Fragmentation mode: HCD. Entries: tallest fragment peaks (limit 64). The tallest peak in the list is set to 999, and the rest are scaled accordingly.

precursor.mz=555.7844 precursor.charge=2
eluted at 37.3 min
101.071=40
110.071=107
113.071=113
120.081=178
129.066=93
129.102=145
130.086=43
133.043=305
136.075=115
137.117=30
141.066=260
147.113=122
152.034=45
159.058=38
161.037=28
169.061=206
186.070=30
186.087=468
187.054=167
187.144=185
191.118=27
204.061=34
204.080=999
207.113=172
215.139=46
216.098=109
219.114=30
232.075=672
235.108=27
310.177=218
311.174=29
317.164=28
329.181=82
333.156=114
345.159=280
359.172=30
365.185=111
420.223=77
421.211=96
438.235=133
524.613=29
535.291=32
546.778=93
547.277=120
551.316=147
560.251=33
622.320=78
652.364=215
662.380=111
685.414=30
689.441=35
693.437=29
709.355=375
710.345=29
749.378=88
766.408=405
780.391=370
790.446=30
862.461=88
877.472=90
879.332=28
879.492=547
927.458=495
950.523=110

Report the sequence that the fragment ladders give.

The neutral mass calculated from the precursor m/z 555.7844 and charge 2+ is 1109.554 Da.

Reading the y ions from the C-terminus, with water plus a proton (19.018) as the start:
y1 147.113: +128.095 = K
y2 310.177: +163.064 = Y
y3 438.235: +128.058 = Q
y4 551.316: +113.081 = L/I
y5 652.364: +101.048 = T
y6 766.408: +114.044 = N
y7 879.492: +113.084 = L/I
y8 950.523: +71.031 = A
Last y ion to whole peptide (MH+): 160.04 = C(+57.02)

Starting from a proton (1.007), the b series reads from the N-terminus:
b2 232.075: +231.068 = a gap that fits A + C(+57.02) (order open)
b3 345.159: +113.084 = L/I
b5 560.251: +215.092 = a gap that fits N + T, or Q + S (order open)

The spectrum is assigned to C[Carbamidomethyl]ALNTLQYK, calculated mass 1109.554 Da. Telling L from I takes more than these masses.

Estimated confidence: 0.99
Ions assigned:
- a2, 204.080
- b2, 232.075
- y7, 879.492
- y6, 766.408
- a1, 133.043
- b3, 345.159
- y2, 310.177
- y5, 652.364
- internal-TL-CO, 187.144
- y4, 551.316
- y1-H2O, 129.102
- y3, 438.235
- y1, 147.113
- p-H2O^2 13C, 547.277
- imm Y, 136.075
- y8, 950.523
- internal-NT, 216.098
- y3-NH3, 421.211
- p-H2O^2, 546.778
- y6-NH3, 749.378
- y7-NH3, 862.461
- internal-LNT, 329.181
- y3-H2O, 420.223
- internal-TL, 215.139
- y1-NH3, 130.086
- imm Q, 101.071
- b5, 560.251
- internal-LNT-H2O, 311.174
- a3, 317.164